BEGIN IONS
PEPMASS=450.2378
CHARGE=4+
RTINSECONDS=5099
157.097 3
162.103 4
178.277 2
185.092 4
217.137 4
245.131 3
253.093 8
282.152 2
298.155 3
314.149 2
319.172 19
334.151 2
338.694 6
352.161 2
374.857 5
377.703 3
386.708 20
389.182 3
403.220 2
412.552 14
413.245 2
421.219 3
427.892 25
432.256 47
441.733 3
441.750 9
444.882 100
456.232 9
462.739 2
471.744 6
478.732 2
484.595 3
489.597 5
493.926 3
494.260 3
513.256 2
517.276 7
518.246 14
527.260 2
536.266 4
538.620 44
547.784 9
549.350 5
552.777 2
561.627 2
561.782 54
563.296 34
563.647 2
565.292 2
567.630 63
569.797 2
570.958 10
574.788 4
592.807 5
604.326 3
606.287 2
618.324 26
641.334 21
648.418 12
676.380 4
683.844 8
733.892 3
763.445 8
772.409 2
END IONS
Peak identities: y3 +SGR at 319.172, y4 +I at 432.256, y5 +M at 563.296, y5++ at 282.152, y6 +L at 676.380, y6++ at 338.694, y8++ +EH at 471.744, y9++ +E at 536.266, y10++ +L at 592.807, y11++ +P at 641.334, y11+++ at 427.892, y13++ +GK at 733.892, y13+++ at 489.597, y14+++ +F at 538.620, y15+++ +S at 567.630, b2 +PS at 185.092, b4 +FG at 389.182, b5 +K at 517.276, b10++ at 561.782, b10+++ at 374.857, b11++ +L at 618.324, b11+++ at 412.552, b12++ +M at 683.844, b12+++ at 456.232, b13+++ +I at 493.926, y8-H2O++ at 462.739, y9-H2O++ at 527.260, b3-H2O at 314.149, b10-H2O++ at 552.777, a2 at 157.097, int LM-CO at 217.137, int LM at 245.131, int PLEEH at 606.287, b13+++ isotope at 494.260
Matches:
#1 PSFGKPLEEHLMISGR: 99%
Mods: none
Theoretical neutral mass: 1796.9243 Da
Precursor mass error: -1.2 ppm
Bonds covered: 12 of 15
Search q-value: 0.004
Protein match: Rho GTPase-activating protein 44 (Arhgap44, Q5SSM3)
Location: 251-266
Taxon: Mus musculus
Precursor neutral mass: 1796.922 Da

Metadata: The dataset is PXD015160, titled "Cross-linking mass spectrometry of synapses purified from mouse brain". This sample is of Mus musculus origin. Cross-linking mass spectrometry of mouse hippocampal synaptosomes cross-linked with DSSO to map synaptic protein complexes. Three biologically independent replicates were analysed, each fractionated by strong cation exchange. Recorded for this sample: material: hippocampal synaptosomes; treatment: DSSO cross-linking. Enzymatic digestion was performed using trypsin. The instrument was LTQ Orbitrap, and the fragmentation method was CID.